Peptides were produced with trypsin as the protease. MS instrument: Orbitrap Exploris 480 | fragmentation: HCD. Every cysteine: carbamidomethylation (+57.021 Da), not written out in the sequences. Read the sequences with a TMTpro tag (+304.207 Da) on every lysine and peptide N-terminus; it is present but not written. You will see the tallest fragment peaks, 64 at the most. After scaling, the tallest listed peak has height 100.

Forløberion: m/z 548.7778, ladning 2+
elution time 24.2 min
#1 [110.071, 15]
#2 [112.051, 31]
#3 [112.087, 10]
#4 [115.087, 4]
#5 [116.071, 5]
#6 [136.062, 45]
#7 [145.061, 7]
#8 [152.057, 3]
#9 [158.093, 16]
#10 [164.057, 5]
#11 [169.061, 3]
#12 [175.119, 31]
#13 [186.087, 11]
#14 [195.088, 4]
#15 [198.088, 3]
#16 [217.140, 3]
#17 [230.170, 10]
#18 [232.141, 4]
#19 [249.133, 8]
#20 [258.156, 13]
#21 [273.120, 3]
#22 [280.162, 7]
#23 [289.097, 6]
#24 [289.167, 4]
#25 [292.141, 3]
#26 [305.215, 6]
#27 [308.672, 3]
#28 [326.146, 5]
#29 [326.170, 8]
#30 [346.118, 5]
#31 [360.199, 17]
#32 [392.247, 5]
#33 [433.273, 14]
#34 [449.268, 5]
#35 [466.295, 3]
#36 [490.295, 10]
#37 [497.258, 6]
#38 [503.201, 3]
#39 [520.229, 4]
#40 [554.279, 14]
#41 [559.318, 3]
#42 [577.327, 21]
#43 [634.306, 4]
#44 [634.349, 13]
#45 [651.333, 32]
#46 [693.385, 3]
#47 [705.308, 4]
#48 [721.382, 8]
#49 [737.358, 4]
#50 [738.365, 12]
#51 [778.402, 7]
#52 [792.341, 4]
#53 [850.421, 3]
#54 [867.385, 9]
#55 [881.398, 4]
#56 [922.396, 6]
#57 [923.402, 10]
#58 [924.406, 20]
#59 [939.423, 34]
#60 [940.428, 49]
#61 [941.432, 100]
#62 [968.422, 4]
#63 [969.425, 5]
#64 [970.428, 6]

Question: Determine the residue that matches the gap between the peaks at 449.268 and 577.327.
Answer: For a gap of 128.059, the match is glutamine (Q), with residue mass 128.059.

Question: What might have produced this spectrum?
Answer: SGQCQGR
How sure: 0.99

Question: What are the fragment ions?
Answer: 112.087 [imm R-NH3], 158.093 [y1-NH3], 175.119 [y1], 232.141 [y2], 305.215 [intact tag], 360.199 [y3], 392.247 [b1], 449.268 [b2], 503.201 [y4-NH3], 520.229 [y4], 559.318 [b3-H2O], 577.327 [b3], 705.308 [y6], 737.358 [b4]
Likely co-fragmented peptide: QGSGSGQSPGHGQR (3+), giving 490.295 [b2], 497.258 [y4], 554.279 [y5], 634.349 [b4], 651.333 [y6], 721.382 [b5], 738.365 [y7], 778.402 [b6]